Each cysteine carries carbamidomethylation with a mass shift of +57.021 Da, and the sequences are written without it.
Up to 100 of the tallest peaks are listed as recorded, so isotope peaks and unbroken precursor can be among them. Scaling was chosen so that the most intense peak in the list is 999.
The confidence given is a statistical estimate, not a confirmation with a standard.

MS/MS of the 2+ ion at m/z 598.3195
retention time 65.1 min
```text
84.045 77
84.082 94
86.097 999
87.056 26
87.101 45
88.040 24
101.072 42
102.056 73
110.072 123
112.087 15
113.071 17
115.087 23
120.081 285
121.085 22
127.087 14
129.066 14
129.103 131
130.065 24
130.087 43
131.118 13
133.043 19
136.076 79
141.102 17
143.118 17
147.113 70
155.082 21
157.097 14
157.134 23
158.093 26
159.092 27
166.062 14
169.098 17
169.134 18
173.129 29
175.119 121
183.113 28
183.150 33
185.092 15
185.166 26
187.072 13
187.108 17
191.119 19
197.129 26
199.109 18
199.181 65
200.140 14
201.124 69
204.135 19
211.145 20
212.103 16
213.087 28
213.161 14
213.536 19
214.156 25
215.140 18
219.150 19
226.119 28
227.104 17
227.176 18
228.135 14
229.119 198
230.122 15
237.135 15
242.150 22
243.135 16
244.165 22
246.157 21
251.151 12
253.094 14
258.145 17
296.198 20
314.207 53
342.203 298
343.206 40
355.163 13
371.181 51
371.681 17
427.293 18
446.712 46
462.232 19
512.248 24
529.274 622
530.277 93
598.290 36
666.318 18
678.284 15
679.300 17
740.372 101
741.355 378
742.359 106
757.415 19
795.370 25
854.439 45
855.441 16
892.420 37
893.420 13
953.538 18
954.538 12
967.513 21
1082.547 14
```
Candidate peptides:
1. IDIIPN(+0.98)PQER, 99%
Chemical formula: C52H86N14O18 | Calculated monoisotopic mass: 1194.6245 Da | Precursor mass error: -0.0 ppm | Explained intensity: 64% | Bonds covered: 6 of 9 | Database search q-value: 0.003 | Observed mass: 1194.624 Da | Order taken from the database: P5-N6, P7-E9
Annotation:
m/z 84.045: imm. E-H2O
m/z 86.097: imm. L/I
m/z 87.101: imm. L/I 13C
m/z 88.040: imm. D
m/z 101.072: imm. Q
m/z 102.056: imm. E
m/z 112.087: imm. R-NH3
m/z 158.093: y1-NH3
m/z 175.119: y1
m/z 183.150: int. IP-CO
m/z 185.092: int. PN(+0.98)-CO
m/z 199.181: int. II-CO
m/z 201.124: a2
m/z 211.145: int. IP
m/z 213.087: int. PN(+0.98)
m/z 226.119: int. PQ
m/z 227.176: int. II
m/z 229.119: b2
m/z 230.122: b2 13C
m/z 314.207: a3
m/z 342.203: b3
m/z 343.206: b3 13C
m/z 355.163: int. PQE
m/z 371.181: y6 2+
m/z 371.681: y6 2+ 13C
m/z 512.248: y4-NH3
m/z 529.274: y4
m/z 530.277: y4 13C
m/z 741.355: y6
m/z 742.359: y6 13C
m/z 854.439: y7
m/z 855.441: y7 13C
m/z 1082.547: y9

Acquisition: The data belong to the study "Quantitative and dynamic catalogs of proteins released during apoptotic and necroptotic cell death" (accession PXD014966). The biological material was derived from Homo sapiens. Recorded for this sample: time: 7 h; method: label-free. Proteins were proteolysed with trypsin. The experiment used HCD for fragmentation.